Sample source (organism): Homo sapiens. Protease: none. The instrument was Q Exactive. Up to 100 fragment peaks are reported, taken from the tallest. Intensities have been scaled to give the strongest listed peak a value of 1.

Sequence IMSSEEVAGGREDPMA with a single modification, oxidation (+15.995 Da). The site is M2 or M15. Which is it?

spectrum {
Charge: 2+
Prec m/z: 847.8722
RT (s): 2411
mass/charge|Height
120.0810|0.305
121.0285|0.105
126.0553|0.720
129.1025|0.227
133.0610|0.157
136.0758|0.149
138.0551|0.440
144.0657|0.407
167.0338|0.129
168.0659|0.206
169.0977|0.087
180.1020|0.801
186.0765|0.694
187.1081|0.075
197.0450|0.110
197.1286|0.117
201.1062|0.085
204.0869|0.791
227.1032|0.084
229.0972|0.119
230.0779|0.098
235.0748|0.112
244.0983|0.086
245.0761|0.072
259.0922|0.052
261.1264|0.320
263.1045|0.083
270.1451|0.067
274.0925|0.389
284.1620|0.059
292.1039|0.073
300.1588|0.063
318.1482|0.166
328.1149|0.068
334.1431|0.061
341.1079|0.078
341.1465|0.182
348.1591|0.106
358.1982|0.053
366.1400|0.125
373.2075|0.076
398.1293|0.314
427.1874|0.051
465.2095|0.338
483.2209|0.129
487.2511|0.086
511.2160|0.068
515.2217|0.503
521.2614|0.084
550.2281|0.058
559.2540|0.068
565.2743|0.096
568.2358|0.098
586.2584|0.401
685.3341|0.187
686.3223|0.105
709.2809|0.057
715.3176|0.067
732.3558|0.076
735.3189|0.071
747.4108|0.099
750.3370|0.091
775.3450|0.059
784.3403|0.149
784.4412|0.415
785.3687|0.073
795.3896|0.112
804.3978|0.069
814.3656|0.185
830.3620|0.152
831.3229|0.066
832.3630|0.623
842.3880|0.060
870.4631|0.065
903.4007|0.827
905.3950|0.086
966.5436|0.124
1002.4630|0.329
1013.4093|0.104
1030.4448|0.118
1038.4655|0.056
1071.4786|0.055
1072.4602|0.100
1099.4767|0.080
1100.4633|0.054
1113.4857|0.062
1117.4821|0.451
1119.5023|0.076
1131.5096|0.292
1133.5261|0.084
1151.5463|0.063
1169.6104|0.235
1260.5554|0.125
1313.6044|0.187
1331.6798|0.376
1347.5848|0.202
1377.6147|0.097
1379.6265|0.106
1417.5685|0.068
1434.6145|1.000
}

The observation of y8 at 832.3630, y9 at 903.4007 and y14 at 1434.6145 is consistent with M2 and inconsistent with M15. Assigned site M2: IM(ox)SSEEVAGGREDPMA.

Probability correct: 0.99
Fragment ions: 197.13: b2-64; 261.13: b2; 284.16: b3-64; 318.15: y3; 348.16: b3; 775.35: y7; 832.36: y8; 903.40: y9; 1002.46: y10; 1131.51: y11; 1133.53: b11; 1260.56: y12; 1313.60: b13-64; 1347.58: y13; 1434.61: y14